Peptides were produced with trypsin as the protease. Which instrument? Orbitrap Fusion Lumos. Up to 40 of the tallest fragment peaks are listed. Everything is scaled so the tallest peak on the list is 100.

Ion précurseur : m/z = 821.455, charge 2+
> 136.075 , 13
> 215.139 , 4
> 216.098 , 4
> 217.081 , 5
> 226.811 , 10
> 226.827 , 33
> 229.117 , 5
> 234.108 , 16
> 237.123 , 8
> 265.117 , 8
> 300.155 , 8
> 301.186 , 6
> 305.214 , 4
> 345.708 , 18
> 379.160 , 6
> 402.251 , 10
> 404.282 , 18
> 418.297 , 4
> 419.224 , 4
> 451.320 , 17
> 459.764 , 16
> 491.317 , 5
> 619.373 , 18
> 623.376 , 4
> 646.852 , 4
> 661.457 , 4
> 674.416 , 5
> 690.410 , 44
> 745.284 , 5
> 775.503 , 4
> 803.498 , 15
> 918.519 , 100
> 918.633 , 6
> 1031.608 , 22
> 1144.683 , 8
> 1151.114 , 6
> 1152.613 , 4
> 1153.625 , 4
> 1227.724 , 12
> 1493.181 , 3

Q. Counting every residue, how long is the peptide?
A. Residue count: 12.

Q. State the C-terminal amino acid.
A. N, that is, asparagine.

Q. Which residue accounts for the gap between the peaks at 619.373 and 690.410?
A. Subtraction gives 71.037, which matches the residue mass of alanine (A) (71.037).

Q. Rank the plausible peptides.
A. [TMTpro]-VSQALDILTYTN
How sure: secure, 99%

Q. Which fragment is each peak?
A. 234.108 (y2), 404.282 (b1), 491.317 (b2), 619.373 (b3), 690.410 (b4), 803.498 (b5), 918.519 (b6), 1031.608 (b7), 1144.683 (b8), 216.098 (y2-H2O), 217.081 (y2-NH3), 379.160 (y3-H2O), 1227.724 (b9-H2O), 775.503 (a5), 215.139 (internal-LT), 229.117 (internal-LD), 237.123 (internal-TY-CO), 265.117 (internal-TY), 300.155 (internal-ALD), 136.075 (Y immonium), 305.214 (cleaved tag)

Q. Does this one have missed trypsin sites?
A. Zero missed sites.

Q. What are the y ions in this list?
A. y2.

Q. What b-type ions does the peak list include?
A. b1, b2, b3, b4, b5, b6, b7 and b8.

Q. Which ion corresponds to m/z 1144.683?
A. m/z 1144.683: b8, the first 8 residues (VSQALDIL), charge 1+.